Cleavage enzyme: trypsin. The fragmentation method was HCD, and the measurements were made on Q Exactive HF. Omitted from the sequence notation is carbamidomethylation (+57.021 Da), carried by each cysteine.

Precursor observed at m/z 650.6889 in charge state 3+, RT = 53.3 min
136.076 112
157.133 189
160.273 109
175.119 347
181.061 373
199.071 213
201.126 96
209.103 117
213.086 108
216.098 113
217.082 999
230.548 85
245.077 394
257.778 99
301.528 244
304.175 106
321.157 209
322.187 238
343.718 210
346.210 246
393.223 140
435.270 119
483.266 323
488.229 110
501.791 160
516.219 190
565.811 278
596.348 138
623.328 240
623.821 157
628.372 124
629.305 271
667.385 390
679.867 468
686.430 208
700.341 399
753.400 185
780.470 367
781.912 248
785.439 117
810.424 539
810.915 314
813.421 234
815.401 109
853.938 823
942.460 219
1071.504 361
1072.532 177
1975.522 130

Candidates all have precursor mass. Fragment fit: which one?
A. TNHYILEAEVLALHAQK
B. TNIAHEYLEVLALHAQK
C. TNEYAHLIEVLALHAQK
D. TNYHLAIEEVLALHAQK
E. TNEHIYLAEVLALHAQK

TNYHLAIEEVLALHAQK (D).

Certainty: secure, 99%
Peak assignments:
346.210 y(3)
483.266 y(4)
596.348 y(5)
667.385 y(6)
780.470 y(7)
216.098 b(2)
516.219 b(4)
629.305 b(5)
700.341 b(6)
813.421 b(7)
942.460 b(8)
1071.504 b(9)
199.071 b(2)-NH3
322.187 int(HLA)
393.223 int(ALHA)
435.270 int(HLAI)
136.076 Imm-Y